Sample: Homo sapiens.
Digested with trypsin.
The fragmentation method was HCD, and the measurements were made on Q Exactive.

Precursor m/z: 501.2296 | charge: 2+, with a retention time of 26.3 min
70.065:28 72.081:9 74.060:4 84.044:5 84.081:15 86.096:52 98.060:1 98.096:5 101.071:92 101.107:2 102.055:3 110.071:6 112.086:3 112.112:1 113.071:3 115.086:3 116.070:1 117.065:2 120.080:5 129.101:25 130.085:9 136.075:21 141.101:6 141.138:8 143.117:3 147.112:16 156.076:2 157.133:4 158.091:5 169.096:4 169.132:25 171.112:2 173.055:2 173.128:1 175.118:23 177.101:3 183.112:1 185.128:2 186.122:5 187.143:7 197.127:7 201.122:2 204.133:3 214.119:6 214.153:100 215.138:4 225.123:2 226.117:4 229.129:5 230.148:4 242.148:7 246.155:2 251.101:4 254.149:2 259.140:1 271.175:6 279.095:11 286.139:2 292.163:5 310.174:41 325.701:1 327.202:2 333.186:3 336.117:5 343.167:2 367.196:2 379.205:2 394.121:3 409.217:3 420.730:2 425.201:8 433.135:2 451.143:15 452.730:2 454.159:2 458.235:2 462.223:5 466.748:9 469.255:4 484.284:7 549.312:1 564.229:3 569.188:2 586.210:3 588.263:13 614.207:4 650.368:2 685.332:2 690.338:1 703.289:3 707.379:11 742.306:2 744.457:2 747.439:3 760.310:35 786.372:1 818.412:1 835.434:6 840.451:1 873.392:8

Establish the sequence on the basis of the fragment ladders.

Precursor (2+) at m/z 501.2296: neutral mass 1000.445 Da.

From the C-terminus, the y series, with water plus one proton (19.018) as its origin:
y1 147.112: +128.094 = K
y2 310.174: +163.062 = Y
y3 425.201: +115.027 = D
y4 588.263: +163.062 = Y
y5 703.289: +115.026 = D
y6 760.310: +57.021 = G
y7 873.392: +113.082 = L/I
Subtracting the last y ion from MH+: 128.06 = A with the terminal +57.02

The peptide in the match is [+57.0215]-ALGDYDYK, at 1000.450 Da by calculation. The masses do not tell L from I, so that choice is not read from the ladders.

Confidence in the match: 85%
Assignments:
214.153,a2+
101.071,a1+
86.096,L/I immonium
310.174,y2+
760.310,y6+
129.101,y1-H2O+
136.075,Y immonium
147.112,y1+
84.081,K-NH3 immonium
451.143,internal-GDYD
588.263,y4+
279.095,internal-DY
130.085,y1-NH3+
425.201,y3+
873.392,y7+
242.148,b2+
271.175,a3+
336.117,internal-GDY
292.163,y2-H2O+
251.101,internal-DY-CO
143.117,internal-LG-CO
703.289,y5+
394.121,internal-DYD
173.055,internal-GD
286.139,internal-LGD
171.112,internal-LG
742.306,y6-H2O+
101.107,K immonium